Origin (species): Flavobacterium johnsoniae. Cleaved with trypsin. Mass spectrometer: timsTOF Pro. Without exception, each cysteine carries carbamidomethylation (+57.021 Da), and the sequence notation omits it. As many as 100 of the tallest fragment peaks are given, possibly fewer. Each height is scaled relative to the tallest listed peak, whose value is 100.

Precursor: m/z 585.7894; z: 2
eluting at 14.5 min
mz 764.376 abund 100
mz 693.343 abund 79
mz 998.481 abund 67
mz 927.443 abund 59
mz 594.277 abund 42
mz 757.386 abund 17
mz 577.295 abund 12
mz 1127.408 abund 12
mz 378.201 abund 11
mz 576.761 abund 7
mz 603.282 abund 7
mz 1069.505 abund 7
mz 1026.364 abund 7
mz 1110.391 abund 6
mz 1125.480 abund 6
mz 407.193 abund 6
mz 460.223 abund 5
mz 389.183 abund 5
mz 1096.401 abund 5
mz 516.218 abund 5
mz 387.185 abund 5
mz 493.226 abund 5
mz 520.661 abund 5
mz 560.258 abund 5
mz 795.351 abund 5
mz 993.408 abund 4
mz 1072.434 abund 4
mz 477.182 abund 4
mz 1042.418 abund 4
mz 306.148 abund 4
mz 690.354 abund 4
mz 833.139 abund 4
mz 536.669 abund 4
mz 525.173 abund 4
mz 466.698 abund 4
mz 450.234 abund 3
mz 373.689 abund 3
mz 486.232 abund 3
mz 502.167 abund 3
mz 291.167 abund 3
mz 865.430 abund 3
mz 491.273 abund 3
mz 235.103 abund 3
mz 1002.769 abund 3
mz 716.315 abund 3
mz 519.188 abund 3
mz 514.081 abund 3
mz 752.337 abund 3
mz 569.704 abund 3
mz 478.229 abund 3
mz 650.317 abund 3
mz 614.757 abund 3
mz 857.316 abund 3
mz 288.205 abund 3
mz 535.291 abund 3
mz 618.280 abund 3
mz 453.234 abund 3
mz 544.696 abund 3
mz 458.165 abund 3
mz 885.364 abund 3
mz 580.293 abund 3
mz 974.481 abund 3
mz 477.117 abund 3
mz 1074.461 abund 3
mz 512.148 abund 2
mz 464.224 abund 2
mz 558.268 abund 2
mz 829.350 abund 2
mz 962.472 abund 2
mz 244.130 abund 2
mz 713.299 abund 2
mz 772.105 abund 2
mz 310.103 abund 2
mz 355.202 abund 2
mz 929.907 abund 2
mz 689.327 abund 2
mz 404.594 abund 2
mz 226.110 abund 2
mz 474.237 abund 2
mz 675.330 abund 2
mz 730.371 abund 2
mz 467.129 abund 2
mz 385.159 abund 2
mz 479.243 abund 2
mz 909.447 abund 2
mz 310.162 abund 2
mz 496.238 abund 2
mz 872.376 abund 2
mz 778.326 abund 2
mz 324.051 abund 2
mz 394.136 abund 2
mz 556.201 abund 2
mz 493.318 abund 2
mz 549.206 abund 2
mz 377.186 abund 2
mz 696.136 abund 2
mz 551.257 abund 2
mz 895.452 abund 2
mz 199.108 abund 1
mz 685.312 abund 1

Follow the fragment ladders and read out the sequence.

The precursor ion at m/z 585.7894 carries charge 2+, so its neutral mass is 1169.564 Da.

Take water plus a proton (19.018) as the start and read the y series from the C-terminus:
y 291.167: +272.149 = an unresolved gap
y 378.201: +87.034 = S
y 493.226: +115.025 = D
y 594.277: +101.051 = T
y 693.343: +99.066 = V
y 764.376: +71.033 = A
y 927.443: +163.067 = Y
y 998.481: +71.038 = A
y 1069.505: +71.024 = A
Going from the last y ion to the whole peptide (MH+): 101.07 = T

The b series is read from the N-terminus and starts from a proton (1.007):
b 244.130: +243.123 = possibly D + K, or R + S
b 407.193: +163.063 = Y
b 478.229: +71.036 = A
b 577.295: +99.066 = V

Putting the steps together: TAAYAVTDS[272.149]. This is not a full sequence.

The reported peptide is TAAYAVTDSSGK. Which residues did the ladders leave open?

Gap 272.149 -> SGK (272.148)
Peptide mass: 1169.556 Da (calculated).

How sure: 0.99
Ion assignments: y8 764.376 | y7 693.343 | y10 998.481 | y9 927.443 | y6 594.277 | b6 577.295 | y4 378.201 | y11 1069.505 | b4 407.193 | b5-H2O 460.223 | b4-H2O 389.183 | int. AVTD 387.185 | y5 493.226 | int. AAY 306.148 | a5 450.234 | y8-H2O++ 373.689 | y3 291.167 | b5 478.229 | y9++ 464.224 | b3 244.130 | y7-H2O 675.330